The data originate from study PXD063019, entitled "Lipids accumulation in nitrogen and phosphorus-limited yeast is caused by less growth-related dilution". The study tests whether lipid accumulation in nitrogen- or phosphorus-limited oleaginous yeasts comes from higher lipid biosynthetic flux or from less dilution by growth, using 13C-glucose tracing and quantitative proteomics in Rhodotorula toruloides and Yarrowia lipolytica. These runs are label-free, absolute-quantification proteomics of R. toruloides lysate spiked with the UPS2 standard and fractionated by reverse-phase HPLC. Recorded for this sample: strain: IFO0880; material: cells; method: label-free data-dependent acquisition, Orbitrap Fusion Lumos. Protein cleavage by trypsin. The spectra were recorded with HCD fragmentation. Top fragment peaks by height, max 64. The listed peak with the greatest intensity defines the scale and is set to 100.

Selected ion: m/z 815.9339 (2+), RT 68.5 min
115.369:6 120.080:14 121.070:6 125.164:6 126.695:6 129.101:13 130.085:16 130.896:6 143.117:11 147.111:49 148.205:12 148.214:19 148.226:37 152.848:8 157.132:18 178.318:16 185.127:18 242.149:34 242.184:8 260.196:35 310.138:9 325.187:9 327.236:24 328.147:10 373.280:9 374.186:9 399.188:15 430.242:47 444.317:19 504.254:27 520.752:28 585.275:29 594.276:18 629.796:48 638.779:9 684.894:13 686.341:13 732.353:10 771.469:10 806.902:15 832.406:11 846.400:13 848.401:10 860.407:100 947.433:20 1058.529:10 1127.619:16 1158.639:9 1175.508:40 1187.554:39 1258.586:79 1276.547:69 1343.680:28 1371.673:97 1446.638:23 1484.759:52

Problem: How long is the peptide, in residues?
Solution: Length: 14 residues.

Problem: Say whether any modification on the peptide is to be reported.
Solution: Yes, the peptide has acetylation on the N-terminus.

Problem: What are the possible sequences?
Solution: [+42.0106]-AFSRPMQPTEALLK, confident, 99%

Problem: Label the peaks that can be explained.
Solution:
m/z 147.111: y1
m/z 260.196: y2
m/z 373.280: y3
m/z 444.317: y4
m/z 771.469: y7
m/z 1127.619: y10
m/z 504.254: b4
m/z 732.353: b6
m/z 860.407: b7
m/z 1187.554: b10
m/z 594.276: b10²⁺
m/z 1258.586: b11
m/z 629.796: b11²⁺
m/z 1371.673: b12
m/z 686.341: b12²⁺
m/z 1484.759: b13
m/z 129.101: y1-H2O
m/z 130.085: y1-NH3
m/z 520.752: b9-H2O²⁺
m/z 585.275: b10-H2O²⁺
m/z 1343.680: a12
m/z 157.132: int(AL-CO)
m/z 185.127: int(AL)
m/z 310.138: int(PTE-H2O)
m/z 328.147: int(PTE)
m/z 399.188: int(PTEA)
m/z 120.080: imm. F

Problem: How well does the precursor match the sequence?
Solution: We calculate m/z 815.9347, so the error is -1.0 ppm.

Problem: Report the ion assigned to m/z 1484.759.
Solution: m/z 1484.759 = b13; the first 13 residues (AFSRPMQPTEALL), charge 1+.

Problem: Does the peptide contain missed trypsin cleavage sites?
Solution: No site was missed.

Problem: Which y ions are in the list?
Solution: y1, y2, y3, y4, y7 and y10.